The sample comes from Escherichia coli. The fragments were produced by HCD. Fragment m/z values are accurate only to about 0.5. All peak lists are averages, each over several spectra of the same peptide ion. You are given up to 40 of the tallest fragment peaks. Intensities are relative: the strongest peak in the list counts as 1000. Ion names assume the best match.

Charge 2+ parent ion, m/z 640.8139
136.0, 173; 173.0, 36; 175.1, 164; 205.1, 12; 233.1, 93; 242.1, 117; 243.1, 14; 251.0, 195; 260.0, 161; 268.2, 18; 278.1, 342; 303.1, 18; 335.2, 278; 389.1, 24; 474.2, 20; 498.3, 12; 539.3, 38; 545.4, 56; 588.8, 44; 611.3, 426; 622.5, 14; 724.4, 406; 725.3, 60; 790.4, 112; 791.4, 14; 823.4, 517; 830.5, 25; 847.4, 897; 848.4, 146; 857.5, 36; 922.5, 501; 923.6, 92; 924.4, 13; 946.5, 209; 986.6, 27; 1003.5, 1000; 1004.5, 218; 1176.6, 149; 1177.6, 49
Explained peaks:
175.1 → y1 +R
545.4 → y4 +IAW
790.4 → y6 +MN
847.4 → y7 +G
946.5 → y8 +V
1003.5 → y9 +G
278.1 → b2 +NY
335.2 → b3 +G
830.5 → y7-NH3
986.6 → y9-NH3
260.0 → b2-H2O
474.2 → b5-NH3
136.0 → imm. Y
791.4 → y6 iso1
848.4 → y7 iso1
1004.5 → y9 iso1
Candidate: NYGVGMNIAWR, probability 0.99
PTMs: none; Backbone bonds with an ion: 6 of 10; Protein match: Pyrroloquinoline quinone transporter (pqqU, P76115); Residues: 688-698; Organism: Escherichia coli; Residues the ladder does not order: N1-Y2, M6-N7, I8-W10